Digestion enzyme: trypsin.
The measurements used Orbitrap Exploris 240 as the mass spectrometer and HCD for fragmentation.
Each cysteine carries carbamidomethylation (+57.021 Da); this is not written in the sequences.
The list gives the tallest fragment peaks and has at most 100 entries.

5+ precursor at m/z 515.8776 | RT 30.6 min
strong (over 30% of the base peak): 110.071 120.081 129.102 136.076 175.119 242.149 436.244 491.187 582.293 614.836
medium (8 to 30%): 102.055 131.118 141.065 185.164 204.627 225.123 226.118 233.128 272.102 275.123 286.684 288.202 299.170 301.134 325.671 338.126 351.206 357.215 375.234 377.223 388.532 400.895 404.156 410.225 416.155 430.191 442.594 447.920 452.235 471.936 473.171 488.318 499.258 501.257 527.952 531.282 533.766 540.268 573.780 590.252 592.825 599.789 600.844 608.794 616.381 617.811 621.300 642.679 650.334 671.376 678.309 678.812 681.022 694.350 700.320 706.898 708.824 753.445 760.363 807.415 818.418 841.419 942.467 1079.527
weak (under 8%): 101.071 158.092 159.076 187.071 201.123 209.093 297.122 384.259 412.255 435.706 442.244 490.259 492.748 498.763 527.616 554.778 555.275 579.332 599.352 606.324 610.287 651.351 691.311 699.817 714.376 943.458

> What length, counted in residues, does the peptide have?
22 residues in total.

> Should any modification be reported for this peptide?
No modifications to list.

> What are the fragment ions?
y1+ +R: 175.119
y4++ +LRQ: 286.684
y5++ +E: 351.206
y7++ +SD: 452.235
y8++ +Y: 533.766
y9++ +P: 582.293
y9+++: 388.532
y10++ +A: 617.811
y16+++: 642.679
y17+++ +D: 681.022
b4+: 436.244
b6+ +VD: 650.334
b6++: 325.671
b11++: 614.836
b11+++: 410.225
b12++ +L: 671.376
b12+++: 447.920
b13++ +A: 706.898
y1-NH3+: 158.092
y9-NH3++: 573.780
b11-NH3++: 606.324
immonium Q: 101.071
immonium E: 102.055
immonium H: 110.071
immonium Y: 136.076

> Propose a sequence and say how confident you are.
{"ARAHVDALRTHLAPYSDELRQR": 0.99}